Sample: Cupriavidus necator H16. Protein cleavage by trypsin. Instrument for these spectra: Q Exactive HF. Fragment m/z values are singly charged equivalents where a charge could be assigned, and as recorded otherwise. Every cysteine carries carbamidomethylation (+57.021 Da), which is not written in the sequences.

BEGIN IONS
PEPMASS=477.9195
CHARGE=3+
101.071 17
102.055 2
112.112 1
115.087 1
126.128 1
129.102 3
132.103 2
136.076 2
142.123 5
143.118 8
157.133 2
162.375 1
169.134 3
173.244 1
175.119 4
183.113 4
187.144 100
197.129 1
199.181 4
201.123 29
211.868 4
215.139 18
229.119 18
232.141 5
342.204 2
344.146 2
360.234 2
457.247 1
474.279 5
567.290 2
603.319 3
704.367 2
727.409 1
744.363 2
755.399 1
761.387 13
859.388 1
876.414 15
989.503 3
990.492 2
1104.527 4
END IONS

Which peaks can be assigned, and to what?
102.055 Imm-E
175.119 y1
187.144 a2
197.129 b2-18
201.123 int ID-28
215.139 b2
229.119 int ID
232.141 y2
342.204 int LID
344.146 int DLD
360.234 y3
457.247 y4-17
474.279 y4
603.319 y5
704.367 y6
744.363 y7-17
761.387 y7
859.388 y8-17
876.414 y8
989.503 y9
1104.527 y10

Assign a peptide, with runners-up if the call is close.
TLIDLDGTENKGR
P(correct): 99%

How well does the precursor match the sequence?
m/z (calc) = 477.9195; error = +0.1 ppm.

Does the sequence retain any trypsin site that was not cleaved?
Missed after K11; count 1.

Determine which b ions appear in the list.
b2.